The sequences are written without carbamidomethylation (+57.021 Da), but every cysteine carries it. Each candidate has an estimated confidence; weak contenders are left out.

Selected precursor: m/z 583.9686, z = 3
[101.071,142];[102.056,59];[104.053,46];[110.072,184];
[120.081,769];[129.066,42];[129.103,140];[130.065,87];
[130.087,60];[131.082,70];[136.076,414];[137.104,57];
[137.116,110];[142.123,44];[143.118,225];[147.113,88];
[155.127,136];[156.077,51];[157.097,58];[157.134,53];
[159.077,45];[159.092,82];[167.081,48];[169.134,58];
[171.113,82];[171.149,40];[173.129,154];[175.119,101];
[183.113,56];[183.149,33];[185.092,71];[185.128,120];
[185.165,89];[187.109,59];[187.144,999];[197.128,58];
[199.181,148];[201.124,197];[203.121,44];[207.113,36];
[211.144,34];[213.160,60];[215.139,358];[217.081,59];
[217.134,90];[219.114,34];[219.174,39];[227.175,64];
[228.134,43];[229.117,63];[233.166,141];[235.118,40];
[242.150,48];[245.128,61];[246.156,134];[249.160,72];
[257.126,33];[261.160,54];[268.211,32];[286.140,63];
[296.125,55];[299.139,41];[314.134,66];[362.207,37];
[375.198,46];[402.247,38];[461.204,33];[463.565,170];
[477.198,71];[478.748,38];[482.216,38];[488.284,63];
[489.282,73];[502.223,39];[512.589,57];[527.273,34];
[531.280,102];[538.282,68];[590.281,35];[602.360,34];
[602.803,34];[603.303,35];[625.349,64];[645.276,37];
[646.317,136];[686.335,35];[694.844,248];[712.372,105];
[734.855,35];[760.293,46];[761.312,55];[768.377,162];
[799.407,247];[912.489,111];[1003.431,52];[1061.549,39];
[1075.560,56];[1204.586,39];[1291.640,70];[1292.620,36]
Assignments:
y1	175.119
y2	246.156
y3	375.198
y4	488.284
y5	625.349
y6	712.372
y7	799.407
y8	912.489
y9	1075.560
y9 2+	538.282
y10	1204.586
y10 2+	602.803
y11	1291.640
y11 2+	646.317
y12 2+	694.844
y12 3+	463.565
y13 2+	768.377
y13 3+	512.589
b2	215.139
b3	362.207
y12-NH3 2+	686.335
b2-H2O	197.128
a2	187.144
int(PS-CO)	157.097
int(PS-H2O)	167.081
int(LS-CO)	173.129
int(LS-H2O)	183.113
int(PS)	185.092
int(LS)	201.124
int(SE)	217.081
int(FP-CO)	217.134
int(IF-CO)	233.166
int(FP)	245.128
int(IF)	261.160
int(PSE-H2O)	296.125
int(PSE)	314.134
int(FPSE)	461.204
int(PSEY)	477.198
int(PSEYL)	590.281
Imm-E	102.056
Imm-H	110.072
Imm-F	120.081
Imm-Y	136.076
y10 2+ isotope	603.303
Call: TIFPSEYLSSHLEAR [near certain, 99%]
Molecular formula: C79H120N20O25
Mass error: +6.1 ppm
Intensity explained: 63%
Bond coverage: 13 of 14
Residues the ladder does not order: T1-I2

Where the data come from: The sample originates from Homo sapiens. Recorded for this sample: material: formalin-fixed paraffin-embedded tumor tissue; clinical group: diffuse large B-cell lymphoma; mixed: patient tumor and super-SILAC cell line standard; extract: tryptic peptides, strong anion exchange fractionation. Fragment ions were generated by HCD.